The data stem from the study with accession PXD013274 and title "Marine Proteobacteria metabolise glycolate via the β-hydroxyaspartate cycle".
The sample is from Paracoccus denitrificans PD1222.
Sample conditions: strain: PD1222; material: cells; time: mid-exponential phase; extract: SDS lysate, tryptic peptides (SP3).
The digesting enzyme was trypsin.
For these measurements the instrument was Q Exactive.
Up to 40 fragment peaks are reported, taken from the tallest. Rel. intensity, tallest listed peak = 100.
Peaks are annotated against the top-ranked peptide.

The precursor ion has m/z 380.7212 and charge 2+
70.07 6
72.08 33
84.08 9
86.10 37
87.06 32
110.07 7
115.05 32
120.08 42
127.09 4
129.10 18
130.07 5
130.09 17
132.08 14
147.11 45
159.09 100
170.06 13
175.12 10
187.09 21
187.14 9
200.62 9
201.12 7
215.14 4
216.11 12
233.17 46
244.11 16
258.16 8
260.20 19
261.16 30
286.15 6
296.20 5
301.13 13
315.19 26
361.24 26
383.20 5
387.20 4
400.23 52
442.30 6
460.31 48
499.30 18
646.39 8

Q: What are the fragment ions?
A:
imm V: 72.08
imm K-NH3: 84.08
imm L/I: 86.10
a2: 87.06
b2: 115.05
y1-H2O: 129.10
y1-NH3: 130.09
y1: 147.11
imm W: 159.09
internal TI-CO: 187.14
internal VT: 201.12
internal TI: 215.14
internal GW-CO: 216.11
internal GW: 244.11
internal WV-CO: 258.16
y2: 260.20
internal WV: 286.15
b3: 301.13
y5-NH3²⁺: 315.19
y3: 361.24
internal WVT: 387.20
y4-H2O: 442.30
y4: 460.31
y5: 646.39

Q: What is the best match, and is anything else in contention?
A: GGWVTIK - 99%

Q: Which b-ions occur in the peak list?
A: b2 and b3.

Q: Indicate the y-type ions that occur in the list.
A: y1, y2, y3, y4 and y5.

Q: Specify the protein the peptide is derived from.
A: Large ribosomal subunit protein uL3 (rplC, A1B027), residues 200 to 206.

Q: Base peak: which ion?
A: The signal at m/z 159.09 corresponds to imm W, namely the immonium ion of tryptophan.